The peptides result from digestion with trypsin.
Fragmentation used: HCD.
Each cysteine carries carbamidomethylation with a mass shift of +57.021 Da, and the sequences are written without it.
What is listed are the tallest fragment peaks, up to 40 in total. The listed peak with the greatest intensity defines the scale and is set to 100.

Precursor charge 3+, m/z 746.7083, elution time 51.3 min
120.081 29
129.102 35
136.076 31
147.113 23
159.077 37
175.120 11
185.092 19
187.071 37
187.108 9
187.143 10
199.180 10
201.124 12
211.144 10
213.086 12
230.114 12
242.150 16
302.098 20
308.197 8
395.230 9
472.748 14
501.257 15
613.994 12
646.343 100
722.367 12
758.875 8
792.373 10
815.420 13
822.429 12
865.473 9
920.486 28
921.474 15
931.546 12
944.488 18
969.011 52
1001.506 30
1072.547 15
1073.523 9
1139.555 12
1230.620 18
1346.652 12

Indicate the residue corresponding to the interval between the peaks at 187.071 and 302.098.
With a residue mass of 115.027, aspartate (D) matches the gap of 115.027.

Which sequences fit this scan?
DADPPLINTASAAGPSHEVTFK
ID confidence: confident, 99%

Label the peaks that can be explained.
120.08 (imm. F), 129.10 (y1-18), 147.11 (y1), 159.08 (a2), 185.09 (int(PS)), 187.07 (b2), 201.12 (int(VT)), 211.14 (int(PL)), 213.09 (int(DP)), 230.11 (int(ASA)), 302.10 (b3), 308.20 (int(PPL)), 395.23 (y3), 472.75 (y8^2+), 501.26 (y9^2+), 646.34 (y19^3+), 722.37 (b7), 758.88 (y15^2+), 815.42 (y16^2+), 920.49 (y18^2+), 944.49 (y8), 969.01 (y19^2+), 1001.51 (y9), 1072.55 (y10), 1230.62 (y12)